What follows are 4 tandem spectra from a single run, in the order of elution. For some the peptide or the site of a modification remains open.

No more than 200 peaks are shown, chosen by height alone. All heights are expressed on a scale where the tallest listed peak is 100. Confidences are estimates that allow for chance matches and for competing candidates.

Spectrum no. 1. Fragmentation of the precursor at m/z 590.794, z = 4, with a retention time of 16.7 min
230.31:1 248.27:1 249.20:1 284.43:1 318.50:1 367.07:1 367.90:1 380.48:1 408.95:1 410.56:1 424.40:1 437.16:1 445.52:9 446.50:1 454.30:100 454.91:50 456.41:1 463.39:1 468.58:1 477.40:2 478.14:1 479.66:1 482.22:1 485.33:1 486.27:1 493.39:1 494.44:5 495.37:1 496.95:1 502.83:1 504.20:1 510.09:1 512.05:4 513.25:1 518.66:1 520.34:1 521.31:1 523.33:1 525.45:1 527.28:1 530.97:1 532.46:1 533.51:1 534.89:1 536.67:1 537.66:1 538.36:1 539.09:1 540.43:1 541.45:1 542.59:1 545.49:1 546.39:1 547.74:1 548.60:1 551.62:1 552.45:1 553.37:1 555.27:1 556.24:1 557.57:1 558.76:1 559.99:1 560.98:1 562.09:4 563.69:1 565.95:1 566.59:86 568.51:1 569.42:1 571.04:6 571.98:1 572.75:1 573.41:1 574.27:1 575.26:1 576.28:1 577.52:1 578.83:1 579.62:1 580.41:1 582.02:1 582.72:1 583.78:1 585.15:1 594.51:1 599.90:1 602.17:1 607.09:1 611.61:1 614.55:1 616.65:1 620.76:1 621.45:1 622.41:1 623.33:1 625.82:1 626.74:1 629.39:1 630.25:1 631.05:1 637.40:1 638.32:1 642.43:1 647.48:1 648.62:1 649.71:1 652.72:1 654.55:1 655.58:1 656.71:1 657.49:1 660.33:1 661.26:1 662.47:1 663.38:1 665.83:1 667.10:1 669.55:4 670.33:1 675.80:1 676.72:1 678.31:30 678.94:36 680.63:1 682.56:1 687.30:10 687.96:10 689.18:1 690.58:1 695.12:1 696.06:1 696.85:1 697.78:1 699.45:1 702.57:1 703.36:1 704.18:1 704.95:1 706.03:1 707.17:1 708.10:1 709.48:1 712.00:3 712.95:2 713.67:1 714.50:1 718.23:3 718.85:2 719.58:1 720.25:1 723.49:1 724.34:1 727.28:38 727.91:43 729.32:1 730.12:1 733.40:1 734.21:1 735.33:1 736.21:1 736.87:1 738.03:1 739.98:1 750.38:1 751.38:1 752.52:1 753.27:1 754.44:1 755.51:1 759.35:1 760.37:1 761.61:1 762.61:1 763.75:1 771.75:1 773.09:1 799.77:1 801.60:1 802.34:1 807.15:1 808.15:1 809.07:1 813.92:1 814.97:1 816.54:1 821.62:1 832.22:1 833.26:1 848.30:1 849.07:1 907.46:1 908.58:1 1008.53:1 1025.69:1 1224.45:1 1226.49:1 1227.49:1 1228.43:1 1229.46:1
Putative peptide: unassigned
Precursor neutral mass: 2359.147 Da

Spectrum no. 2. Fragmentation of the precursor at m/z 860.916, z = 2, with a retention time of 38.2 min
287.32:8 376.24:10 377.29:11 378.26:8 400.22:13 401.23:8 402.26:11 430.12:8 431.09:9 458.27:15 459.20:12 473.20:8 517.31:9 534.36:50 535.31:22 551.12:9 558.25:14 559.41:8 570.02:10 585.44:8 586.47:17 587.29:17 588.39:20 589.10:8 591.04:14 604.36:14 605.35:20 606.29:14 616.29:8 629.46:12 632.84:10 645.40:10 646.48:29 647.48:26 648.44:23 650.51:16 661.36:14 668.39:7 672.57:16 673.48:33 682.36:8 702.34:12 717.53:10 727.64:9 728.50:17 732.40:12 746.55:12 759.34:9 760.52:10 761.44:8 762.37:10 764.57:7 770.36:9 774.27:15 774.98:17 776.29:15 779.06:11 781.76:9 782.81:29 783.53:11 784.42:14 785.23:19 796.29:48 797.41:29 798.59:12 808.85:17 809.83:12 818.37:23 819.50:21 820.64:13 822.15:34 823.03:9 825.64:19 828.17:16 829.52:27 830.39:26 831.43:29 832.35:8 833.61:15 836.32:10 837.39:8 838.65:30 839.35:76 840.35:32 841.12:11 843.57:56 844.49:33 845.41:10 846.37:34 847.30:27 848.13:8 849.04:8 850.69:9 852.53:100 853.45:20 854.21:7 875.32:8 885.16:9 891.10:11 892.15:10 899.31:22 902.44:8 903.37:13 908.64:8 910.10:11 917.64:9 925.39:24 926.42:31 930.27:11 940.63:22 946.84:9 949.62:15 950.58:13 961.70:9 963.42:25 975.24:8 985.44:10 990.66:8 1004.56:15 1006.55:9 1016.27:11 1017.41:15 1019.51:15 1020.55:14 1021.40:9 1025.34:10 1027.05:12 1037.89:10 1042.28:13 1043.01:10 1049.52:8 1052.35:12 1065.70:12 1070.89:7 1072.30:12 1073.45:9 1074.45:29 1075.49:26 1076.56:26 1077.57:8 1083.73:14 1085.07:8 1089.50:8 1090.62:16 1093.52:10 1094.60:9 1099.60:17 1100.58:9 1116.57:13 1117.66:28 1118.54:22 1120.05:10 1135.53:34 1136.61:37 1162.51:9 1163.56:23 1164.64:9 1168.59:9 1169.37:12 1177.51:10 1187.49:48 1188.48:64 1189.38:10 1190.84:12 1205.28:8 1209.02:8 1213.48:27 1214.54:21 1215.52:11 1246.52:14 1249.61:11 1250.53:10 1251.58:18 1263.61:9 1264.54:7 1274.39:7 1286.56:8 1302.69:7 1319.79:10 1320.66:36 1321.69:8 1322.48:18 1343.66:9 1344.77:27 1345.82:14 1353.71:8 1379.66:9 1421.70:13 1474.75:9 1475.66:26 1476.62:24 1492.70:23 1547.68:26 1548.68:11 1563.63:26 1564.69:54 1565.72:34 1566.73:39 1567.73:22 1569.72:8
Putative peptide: (+229.16)-C(+125.05)QPIEFDSTGNR (0.35) or none of these (0.65)
Precursor neutral mass: 1719.817 Da
Peaks accounted for:
534.36  y(5)
796.29  y(7) +FD
1135.53  y(10) +PIE
1263.61  y(11) +Q
458.27  b(1) +(+229.16)-C(+125.05)
1187.49  b(7)
1274.39  b(8) +S
558.25  a(2)
925.39  y(8) or b(5)
1246.52  y(11)-NH3 or a(8)
535.31  y(5)+i
797.41  y(7)+i
1264.54  y(11)+i

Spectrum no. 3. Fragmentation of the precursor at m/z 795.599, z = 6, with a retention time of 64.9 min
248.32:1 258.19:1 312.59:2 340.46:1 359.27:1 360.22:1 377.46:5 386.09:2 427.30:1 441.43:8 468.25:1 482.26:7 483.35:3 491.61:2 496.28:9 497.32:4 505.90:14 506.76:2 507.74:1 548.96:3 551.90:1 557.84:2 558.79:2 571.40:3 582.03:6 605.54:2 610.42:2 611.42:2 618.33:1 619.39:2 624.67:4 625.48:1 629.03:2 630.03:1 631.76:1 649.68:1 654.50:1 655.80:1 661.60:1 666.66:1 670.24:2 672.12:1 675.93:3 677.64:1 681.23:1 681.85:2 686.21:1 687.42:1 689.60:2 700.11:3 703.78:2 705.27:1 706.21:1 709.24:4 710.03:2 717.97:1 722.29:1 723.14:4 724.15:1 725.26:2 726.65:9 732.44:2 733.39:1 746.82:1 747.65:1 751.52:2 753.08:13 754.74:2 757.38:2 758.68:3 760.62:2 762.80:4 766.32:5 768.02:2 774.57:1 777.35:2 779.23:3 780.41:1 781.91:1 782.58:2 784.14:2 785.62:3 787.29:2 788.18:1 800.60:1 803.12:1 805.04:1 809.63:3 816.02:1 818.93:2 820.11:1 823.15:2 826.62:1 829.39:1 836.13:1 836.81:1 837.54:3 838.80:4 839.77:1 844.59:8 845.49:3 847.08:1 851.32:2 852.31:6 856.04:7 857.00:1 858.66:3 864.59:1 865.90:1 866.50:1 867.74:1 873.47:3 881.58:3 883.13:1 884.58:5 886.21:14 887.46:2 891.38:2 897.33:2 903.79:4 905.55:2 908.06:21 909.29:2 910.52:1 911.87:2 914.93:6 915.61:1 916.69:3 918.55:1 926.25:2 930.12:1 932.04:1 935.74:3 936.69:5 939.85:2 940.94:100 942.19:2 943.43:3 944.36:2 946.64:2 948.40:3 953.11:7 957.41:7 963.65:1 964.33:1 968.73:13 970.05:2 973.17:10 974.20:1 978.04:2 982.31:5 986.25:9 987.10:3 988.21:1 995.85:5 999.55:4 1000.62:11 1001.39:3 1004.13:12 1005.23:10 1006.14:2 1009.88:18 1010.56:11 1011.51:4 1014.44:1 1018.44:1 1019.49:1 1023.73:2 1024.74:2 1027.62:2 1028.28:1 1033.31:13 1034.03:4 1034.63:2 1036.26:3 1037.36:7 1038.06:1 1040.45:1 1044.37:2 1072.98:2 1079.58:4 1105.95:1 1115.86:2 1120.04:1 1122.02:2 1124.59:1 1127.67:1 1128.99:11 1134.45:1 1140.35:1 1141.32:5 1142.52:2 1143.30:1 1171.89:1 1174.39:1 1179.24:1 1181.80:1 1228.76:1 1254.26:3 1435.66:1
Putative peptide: none found
Precursor neutral mass: 4767.550 Da

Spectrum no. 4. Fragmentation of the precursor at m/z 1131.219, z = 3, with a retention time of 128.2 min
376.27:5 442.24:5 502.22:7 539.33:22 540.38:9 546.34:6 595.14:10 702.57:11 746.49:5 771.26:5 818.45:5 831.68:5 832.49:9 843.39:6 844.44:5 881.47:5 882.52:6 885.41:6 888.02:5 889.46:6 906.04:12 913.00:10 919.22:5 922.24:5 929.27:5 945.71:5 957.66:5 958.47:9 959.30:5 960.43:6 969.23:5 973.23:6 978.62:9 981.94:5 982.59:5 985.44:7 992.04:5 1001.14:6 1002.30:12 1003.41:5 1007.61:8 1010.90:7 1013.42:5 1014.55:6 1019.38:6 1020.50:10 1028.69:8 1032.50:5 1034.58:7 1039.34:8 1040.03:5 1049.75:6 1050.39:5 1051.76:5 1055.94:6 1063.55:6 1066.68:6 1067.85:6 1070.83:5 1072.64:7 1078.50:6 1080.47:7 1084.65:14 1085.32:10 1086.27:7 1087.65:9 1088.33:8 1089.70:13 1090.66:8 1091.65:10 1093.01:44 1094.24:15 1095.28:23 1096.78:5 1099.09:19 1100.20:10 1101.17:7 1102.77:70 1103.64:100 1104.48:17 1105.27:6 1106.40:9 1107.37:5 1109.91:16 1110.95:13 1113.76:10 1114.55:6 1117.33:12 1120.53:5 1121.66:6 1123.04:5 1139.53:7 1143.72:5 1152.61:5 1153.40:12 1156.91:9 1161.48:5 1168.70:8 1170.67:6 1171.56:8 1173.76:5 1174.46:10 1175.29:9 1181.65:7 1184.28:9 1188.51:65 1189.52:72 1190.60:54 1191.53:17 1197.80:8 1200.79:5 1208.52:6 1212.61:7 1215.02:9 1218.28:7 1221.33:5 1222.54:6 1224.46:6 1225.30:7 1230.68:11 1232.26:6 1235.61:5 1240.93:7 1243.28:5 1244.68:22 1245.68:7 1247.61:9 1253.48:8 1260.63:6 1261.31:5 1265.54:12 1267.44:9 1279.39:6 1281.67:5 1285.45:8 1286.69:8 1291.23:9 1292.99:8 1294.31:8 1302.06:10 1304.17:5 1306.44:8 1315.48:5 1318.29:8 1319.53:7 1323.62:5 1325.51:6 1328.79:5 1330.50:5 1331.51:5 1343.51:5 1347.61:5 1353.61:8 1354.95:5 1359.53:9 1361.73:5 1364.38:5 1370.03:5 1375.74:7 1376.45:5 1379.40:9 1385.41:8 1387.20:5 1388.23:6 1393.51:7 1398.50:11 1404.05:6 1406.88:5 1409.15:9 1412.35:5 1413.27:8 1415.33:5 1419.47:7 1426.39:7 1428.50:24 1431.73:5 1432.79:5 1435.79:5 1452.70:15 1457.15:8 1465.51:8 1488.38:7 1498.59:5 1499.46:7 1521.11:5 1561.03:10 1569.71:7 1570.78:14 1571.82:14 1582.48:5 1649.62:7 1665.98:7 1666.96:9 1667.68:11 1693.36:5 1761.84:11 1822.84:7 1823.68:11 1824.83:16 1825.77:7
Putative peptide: not identified
Precursor neutral mass: 3390.635 Da

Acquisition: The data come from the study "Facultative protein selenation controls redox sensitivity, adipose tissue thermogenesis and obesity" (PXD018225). The sample is from Mus musculus. Cleaved with trypsin. Which instrument and fragmentation? LTQ Orbitrap Velos and CID. MS2 resolution: low (0.5 m/z tolerance).